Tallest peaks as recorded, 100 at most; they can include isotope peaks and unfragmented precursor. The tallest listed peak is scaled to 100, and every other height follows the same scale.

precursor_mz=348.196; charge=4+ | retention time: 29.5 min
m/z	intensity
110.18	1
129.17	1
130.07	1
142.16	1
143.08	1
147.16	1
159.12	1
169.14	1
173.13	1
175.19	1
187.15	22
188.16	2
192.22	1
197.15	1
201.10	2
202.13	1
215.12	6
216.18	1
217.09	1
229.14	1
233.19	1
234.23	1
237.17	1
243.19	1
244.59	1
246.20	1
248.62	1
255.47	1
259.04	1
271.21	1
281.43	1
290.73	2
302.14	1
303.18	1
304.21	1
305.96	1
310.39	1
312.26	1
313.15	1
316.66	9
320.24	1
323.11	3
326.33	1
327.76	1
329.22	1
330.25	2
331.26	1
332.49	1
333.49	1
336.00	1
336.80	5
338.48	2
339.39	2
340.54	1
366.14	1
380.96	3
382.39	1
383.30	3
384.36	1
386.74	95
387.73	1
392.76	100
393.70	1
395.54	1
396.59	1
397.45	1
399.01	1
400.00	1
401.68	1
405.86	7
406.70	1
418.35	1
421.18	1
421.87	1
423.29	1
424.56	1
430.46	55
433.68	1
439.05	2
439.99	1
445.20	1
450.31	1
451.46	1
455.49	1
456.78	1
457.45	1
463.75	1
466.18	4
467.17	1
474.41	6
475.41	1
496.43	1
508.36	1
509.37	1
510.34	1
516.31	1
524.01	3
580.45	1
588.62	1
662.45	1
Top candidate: TIEVHLSNIHAR
Posterior probability: 99%
Modifications: none; Molecular formula: C60H100N20O18; Intensity explained: 79%; Bonds covered: 6 of 11; Measured neutral mass: 1388.755 Da; Residues whose order the peaks leave open: L6-I9, H10-R12
Ion assignments:
* 383.30 = y3
* 405.86 = y7^2
* 474.41 = y8^2
* 316.66 = y8^3
* 524.01 = y9^2
* 392.76 = y10^3
* 430.46 = y11^3
* 215.12 = b2
* 386.74 = y10-18^3
* 187.15 = a2
* 384.36 = y3 isotope

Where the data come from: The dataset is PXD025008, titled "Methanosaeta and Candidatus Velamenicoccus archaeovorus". Sample conditions: run type: fraction series; organism: Methanosaeta and Candidatus Velamenicoccus archaeovorus (enrichment culture); material: cells; medium: methanogenic medium with limonene as carbon source; extract: 10 000 S pellet (10kS cells); fraction: gel slice 10. The enzyme used for digestion was trypsin. Instrument = LTQ Orbitrap Velos; fragmentation = CID. Fragment tolerance: 0.5 m/z.